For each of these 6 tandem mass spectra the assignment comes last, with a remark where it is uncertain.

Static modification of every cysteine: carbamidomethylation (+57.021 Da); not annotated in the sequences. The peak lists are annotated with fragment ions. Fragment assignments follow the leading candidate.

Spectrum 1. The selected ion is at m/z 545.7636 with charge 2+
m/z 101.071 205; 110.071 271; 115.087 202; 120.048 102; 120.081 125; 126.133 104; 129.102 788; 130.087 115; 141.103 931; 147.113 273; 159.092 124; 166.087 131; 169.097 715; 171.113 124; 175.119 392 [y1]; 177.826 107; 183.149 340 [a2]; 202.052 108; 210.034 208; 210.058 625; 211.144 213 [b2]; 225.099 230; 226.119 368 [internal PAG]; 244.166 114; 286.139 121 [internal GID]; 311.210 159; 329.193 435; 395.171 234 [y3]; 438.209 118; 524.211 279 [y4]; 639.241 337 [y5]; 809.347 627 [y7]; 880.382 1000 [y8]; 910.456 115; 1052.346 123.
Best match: IPAGIDEGM(+31.99)R
How sure: highly likely
Theoretical neutral mass: 1089.5125 Da; Precursor mass error: +0.2 ppm; Source protein: Chaperone protein DnaJ (dnaJ, Q0K758); Precursor neutral mass: 1089.513 Da

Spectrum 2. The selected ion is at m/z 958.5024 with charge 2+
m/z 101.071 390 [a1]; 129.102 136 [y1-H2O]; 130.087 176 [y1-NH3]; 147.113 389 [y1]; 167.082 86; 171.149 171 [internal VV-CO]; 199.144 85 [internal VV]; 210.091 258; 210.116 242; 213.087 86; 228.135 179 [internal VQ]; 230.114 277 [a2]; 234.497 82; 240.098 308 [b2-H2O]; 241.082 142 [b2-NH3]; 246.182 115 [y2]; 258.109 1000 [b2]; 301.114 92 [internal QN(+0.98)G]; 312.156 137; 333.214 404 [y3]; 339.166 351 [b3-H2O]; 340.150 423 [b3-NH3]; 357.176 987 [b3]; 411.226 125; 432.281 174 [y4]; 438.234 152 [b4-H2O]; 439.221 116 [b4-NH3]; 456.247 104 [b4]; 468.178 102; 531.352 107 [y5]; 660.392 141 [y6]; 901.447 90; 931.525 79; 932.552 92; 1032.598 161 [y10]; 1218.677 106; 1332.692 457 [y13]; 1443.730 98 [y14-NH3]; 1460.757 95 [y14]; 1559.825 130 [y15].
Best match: QEVVQN(+0.98)GQTGTIEVVSVK
How sure: more likely than not
Runners-up: QEVVQNGQ(+0.98)TGTIEVVSVK [less likely]
Localization is not certain.
Source protein: Membrane protein (H16_A0993, Q0KCY5); Precursor neutral mass: 1914.990 Da

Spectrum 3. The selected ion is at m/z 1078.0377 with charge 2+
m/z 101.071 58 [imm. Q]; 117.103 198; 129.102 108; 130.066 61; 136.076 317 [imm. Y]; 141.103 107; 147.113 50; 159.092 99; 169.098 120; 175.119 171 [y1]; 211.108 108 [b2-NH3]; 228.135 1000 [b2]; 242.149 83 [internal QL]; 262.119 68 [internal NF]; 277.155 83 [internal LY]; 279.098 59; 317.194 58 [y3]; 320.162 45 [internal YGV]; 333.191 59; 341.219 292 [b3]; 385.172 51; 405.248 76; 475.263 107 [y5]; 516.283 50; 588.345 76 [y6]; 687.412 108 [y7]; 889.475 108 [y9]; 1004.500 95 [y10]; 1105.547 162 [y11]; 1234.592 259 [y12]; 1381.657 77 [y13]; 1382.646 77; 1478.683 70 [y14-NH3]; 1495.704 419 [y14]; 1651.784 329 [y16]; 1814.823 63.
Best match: VQLYGVNFETDSDVLSAAAR
How sure: almost certain
Theoretical neutral mass: 2154.0593 Da; Precursor mass error: +0.7 ppm; Precursor neutral mass: 2154.061 Da

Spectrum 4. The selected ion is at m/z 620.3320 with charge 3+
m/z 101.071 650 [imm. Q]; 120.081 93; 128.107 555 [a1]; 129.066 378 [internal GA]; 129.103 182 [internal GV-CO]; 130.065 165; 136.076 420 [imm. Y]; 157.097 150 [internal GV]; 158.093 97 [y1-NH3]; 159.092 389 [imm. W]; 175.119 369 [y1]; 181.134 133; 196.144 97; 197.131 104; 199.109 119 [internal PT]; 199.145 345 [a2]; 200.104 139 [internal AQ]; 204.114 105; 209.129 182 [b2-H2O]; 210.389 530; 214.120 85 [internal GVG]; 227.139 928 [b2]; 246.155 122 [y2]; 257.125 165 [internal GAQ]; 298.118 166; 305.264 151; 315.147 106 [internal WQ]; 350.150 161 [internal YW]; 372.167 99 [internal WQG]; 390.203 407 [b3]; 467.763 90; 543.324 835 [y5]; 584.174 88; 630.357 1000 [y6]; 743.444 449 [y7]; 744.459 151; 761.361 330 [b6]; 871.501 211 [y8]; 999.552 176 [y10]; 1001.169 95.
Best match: (+42.01)-LAYWQGVGAQLSPTVAR
How sure: highly likely
Theoretical neutral mass: 1857.9737 Da; Precursor mass error: +0.2 ppm; Source protein: Small ribosomal subunit protein bS16 (rpsP, Q0KD81); Precursor neutral mass: 1857.974 Da

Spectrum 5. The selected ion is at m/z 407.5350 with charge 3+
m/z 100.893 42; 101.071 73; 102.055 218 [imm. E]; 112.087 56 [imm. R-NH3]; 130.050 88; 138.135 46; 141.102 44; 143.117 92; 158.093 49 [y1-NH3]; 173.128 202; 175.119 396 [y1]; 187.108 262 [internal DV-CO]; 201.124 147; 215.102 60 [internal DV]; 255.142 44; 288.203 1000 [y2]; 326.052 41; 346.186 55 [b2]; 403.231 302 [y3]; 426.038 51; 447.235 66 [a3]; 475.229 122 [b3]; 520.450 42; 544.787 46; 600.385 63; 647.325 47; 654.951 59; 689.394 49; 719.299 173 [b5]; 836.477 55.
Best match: (+42.01)-RFEEDVDIR
How sure: highly likely
Theoretical neutral mass: 1219.5833 Da; Precursor mass error: -0.1 ppm; Source protein: Transcription termination/antitermination protein NusA (nusA, Q0K9B8); Precursor neutral mass: 1219.583 Da

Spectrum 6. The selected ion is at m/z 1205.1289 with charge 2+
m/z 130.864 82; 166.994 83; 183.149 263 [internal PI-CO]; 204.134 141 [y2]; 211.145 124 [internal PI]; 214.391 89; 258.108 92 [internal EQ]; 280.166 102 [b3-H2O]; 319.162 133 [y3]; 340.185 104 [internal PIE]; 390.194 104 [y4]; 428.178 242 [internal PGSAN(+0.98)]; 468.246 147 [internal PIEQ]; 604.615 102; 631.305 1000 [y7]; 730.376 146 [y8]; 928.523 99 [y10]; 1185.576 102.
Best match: LSPIEQSSTAGPVDVVVVPGSAN(+0.98)GK
How sure: highly likely
Theoretical neutral mass: 2408.2435 Da; Precursor mass error: -0.1 ppm; Precursor neutral mass: 2408.243 Da

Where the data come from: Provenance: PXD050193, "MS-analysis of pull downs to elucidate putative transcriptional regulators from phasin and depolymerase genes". Sample species: Cupriavidus necator H16. Digestion protease: trypsin. MS instrument: Q Exactive HF. Processing: isotope clusters collapsed and converted to charge 1; other peaks left as measured.